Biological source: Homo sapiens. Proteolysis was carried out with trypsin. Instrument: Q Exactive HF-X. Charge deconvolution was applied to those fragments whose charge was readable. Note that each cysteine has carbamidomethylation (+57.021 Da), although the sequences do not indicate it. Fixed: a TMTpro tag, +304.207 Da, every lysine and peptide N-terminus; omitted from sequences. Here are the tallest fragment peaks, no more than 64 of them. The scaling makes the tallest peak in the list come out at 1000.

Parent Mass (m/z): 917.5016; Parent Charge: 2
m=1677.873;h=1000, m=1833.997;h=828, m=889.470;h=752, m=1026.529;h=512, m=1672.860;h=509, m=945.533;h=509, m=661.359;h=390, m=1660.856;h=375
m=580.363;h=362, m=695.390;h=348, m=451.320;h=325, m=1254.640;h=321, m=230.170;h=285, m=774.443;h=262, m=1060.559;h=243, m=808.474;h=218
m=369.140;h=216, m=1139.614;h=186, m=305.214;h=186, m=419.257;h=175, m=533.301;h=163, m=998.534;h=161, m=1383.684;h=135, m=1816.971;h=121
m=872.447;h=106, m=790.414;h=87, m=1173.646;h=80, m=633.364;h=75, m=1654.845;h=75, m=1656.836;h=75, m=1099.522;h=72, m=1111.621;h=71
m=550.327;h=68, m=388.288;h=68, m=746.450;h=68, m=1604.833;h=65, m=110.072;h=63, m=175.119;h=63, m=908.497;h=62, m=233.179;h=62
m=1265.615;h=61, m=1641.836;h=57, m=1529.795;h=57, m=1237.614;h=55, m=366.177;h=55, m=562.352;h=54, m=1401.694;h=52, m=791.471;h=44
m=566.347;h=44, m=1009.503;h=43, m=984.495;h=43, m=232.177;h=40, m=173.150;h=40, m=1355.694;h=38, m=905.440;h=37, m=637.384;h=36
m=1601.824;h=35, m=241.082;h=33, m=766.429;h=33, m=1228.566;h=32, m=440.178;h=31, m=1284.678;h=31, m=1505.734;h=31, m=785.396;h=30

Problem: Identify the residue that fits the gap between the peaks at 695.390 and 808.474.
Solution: Peak-to-peak difference 113.084; matches leucine or isoleucine (L/I), residue mass 113.084.

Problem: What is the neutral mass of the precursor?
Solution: M = (m/z − 1.00728) × 2 = 1832.989 Da.

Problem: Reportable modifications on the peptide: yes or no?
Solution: No, there is none to report.

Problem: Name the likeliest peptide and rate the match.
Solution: NNQIDHIDEK
Posterior probability: 99%
Alternatives: n/a

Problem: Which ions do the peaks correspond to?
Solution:
* 1834.00 = precursor
* 889.47 = b5
* 1026.53 = b6
* 945.53 = y5
* 661.36 = b3
* 580.36 = y2
* 695.39 = y3
* 451.32 = y1
* 1254.64 = b8
* 774.44 = b4
* 1060.56 = y6
* 808.47 = y4
* 1139.61 = b7
* 305.21 = whole tag
* 419.26 = b1
* 533.30 = b2
* 998.53 = a6
* 1383.68 = b9
* 872.45 = b5-17
* 1173.65 = y7
* 633.36 = a3
* 1111.62 = a7
* 746.45 = a4
* 110.07 = imm H
* 908.50 = precursor-18^2
* 1237.61 = b8-17
* 366.18 = int(IDH)
* 562.35 = y2-18
* 1009.50 = b6-17
* 1355.69 = a9
* 1284.68 = y8-17

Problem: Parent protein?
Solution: Lumican (LUM, P51884), residues 75 to 84.